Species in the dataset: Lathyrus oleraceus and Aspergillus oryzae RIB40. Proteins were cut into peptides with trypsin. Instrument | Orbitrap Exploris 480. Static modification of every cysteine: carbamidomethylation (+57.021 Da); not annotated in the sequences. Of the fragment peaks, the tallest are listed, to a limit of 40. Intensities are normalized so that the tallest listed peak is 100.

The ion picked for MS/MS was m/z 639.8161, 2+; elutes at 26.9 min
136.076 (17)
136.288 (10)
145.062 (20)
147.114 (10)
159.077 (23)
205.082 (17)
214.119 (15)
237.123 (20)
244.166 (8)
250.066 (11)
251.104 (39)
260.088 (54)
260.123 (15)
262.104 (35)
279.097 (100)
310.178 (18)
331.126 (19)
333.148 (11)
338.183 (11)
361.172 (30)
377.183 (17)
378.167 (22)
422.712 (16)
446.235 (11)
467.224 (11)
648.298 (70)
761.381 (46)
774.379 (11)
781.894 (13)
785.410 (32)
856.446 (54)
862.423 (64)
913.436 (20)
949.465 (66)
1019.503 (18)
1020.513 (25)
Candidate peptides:
* TGTYASSTTVYK: 99%
PTMs: none | Intensity explained: 19% | Protein match: Glucoamylase (glaA, P36914) | Protein positions: 386-397 | Taxon: Aspergillus oryzae | Peptide ends: one end was not made by the enzyme
Interpreted peaks:
immonium Y 136.08
y1 147.11
b2 159.08
b3 260.12
y2 310.18
y7 785.41
y8 856.45
y9 1019.50